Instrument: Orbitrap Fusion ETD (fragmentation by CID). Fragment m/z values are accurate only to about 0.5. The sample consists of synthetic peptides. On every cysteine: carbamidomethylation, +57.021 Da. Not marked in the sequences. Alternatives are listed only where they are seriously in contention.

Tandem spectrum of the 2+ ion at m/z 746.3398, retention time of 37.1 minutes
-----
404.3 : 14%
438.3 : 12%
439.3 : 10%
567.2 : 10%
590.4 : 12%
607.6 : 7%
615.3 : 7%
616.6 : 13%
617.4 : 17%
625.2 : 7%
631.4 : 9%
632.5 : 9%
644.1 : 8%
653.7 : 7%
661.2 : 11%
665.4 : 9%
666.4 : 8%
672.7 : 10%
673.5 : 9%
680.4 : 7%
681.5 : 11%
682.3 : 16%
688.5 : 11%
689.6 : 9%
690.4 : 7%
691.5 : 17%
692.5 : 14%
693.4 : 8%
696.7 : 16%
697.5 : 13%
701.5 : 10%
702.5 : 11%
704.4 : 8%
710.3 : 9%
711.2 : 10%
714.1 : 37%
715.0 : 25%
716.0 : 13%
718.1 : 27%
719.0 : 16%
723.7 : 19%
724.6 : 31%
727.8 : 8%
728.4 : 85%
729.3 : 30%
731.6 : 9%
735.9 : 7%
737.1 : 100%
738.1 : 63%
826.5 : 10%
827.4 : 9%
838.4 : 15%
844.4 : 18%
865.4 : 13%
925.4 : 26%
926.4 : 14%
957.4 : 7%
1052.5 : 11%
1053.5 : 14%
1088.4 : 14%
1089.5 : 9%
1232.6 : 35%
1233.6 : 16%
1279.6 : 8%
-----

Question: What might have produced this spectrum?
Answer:
#1 VCGSYSFTWSAAR (0.99)

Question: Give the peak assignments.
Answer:
404.3: y4 or b4
567.2: b5
590.4: y5
691.5: y6
737.1: precursor-H2O++
838.4: y7
925.4: y8
926.4: y8 M+1
1088.4: b9 or y9
1232.6: y11
1233.6: y11 M+1

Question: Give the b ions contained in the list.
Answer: b5.

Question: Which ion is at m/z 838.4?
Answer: That's y7 at m/z 838.4, in other words the last 7 residues (FTWSAAR), charge 1+.

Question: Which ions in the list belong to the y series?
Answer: y5, y6, y7, y8 and y11.

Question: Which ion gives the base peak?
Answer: m/z 737.1, ion precursor-H2O++, the whole peptide after loss of water.